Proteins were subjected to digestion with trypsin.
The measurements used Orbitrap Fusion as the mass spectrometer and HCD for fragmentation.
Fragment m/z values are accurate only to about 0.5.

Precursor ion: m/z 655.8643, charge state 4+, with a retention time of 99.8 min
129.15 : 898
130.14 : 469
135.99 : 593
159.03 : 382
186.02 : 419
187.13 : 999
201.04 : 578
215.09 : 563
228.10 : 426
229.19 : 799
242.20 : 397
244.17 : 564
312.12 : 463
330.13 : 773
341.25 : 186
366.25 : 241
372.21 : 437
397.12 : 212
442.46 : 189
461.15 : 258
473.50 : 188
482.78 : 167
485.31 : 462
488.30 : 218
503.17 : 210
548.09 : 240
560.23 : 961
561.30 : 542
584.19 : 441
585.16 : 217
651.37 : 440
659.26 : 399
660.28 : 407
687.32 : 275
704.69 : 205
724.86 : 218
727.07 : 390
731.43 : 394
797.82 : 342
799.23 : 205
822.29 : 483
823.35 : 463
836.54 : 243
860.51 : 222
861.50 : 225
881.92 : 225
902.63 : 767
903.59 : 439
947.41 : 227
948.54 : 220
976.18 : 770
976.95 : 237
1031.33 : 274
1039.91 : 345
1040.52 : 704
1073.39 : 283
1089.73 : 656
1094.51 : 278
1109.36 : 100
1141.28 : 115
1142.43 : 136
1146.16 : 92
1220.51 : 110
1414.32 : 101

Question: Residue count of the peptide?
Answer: 22 residues.

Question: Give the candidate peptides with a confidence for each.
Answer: LDTLVQFPIRDLDFSEFVIKPK
Match confidence: 0.99

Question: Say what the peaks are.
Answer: y1-18 = 129.15, a2 = 201.04, b2 = 229.19, y2 = 244.17, b3-18 = 312.12, b3 = 330.13, y6^2 = 366.25, y3 = 372.21, y4 = 485.31, y9^2 = 548.09, y18^3 = 727.07, y6 = 731.43, y13^2 = 797.82, y21^3 = 836.54, y7 = 860.51, y15^2 = 902.63, y8 = 947.41, y16^2 = 976.18, y17^2 = 1040.52, y18^2 = 1089.73, y9 = 1094.51, y19^2 = 1146.16